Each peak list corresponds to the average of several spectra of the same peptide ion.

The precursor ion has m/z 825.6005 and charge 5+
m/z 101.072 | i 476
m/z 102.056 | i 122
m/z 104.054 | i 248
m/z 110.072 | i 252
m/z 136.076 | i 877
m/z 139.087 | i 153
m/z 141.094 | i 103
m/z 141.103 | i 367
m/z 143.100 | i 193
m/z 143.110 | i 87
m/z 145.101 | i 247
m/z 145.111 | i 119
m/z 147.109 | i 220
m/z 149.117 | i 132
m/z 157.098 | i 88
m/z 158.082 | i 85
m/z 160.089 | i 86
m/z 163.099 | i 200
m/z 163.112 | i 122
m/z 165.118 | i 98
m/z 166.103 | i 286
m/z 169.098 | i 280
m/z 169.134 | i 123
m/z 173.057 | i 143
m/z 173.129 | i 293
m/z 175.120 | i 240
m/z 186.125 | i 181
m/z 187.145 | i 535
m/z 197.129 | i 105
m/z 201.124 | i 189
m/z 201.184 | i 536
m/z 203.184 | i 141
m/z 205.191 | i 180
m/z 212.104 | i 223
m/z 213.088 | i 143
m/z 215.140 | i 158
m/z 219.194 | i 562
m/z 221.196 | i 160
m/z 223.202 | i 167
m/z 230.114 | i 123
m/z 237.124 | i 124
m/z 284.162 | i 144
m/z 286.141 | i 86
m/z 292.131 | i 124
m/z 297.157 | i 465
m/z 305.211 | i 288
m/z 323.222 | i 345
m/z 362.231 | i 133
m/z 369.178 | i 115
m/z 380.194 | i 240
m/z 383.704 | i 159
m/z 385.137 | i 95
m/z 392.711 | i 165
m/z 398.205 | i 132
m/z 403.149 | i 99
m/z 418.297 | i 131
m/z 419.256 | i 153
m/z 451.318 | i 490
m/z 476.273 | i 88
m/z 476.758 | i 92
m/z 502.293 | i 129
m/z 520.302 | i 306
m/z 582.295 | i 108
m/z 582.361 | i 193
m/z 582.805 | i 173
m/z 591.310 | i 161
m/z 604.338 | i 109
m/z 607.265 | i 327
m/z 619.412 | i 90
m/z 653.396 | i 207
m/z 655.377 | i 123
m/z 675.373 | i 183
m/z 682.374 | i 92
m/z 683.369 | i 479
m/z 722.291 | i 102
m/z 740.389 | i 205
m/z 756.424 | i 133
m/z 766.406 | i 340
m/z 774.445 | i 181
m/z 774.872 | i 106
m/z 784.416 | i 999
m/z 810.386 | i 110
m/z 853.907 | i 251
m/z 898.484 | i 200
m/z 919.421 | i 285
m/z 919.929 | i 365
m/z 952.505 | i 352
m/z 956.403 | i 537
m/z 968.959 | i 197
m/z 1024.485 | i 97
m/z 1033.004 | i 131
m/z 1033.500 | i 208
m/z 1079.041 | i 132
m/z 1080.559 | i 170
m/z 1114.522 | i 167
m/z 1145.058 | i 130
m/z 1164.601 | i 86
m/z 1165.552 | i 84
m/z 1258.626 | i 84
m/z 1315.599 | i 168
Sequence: [iTRAQ8plex]-GGTYTPAQTVTLGDETYQVMSAC[Carbamidomethyl]K[iTRAQ8plex]PHDC[Carbamidomethyl]GSQR
Conf.: 0.99
Mods: an iTRAQ 8-plex tag on the N-terminus, carbamidomethylation on C23, an iTRAQ 8-plex tag on K24 and carbamidomethylation on C28; Theoretical neutral mass: 4122.9659 Da; Share of listed intensity explained: 46%; Backbone bonds with an ion: 19 of 31; Source protein: Inhibitor of vertebrate lysozyme (ivy, P0AD59); Position in protein: 63-94; Taxon: Escherichia coli; Residues the ladder does not order: P6-A7, T9-L12, G13-T16, C23-K24, P25-H26, C28-Q31
Annotated peaks:
- 101.072: Q immonium
- 102.056: E immonium
- 104.054: M immonium
- 110.072: H immonium
- 136.076: Y immonium
- 175.120: y1
- 286.141: int(LGD)
- 297.157: int(PAQ)
- 305.211: tag ion
- 362.231: b1
- 398.205: int(TPAQ)
- 403.149: int(GDET)
- 419.256: b2
- 502.293: b3-H2O
- 520.302: b3
- 607.265: y5
- 655.377: a4
- 683.369: b4
- 722.291: y6
- 756.424: a5
- 766.406: b5-H2O
- 774.872: y10^2
- 784.416: b5
- 810.386: y11^2
- 853.907: y12^2
- 919.421: y13^2
- 919.929: y13^2 iso1
- 952.505: b7
- 956.403: y8
- 968.959: y14^2
- 1024.485: y15-NH3^2
- 1033.004: y15^2
- 1033.500: y15^2 iso1
- 1080.559: b8
- 1114.522: y16^2
- 1164.601: b9-NH3
- 1315.599: y20^2

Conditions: The biological material was derived from Escherichia coli. Fragmentation technique: HCD.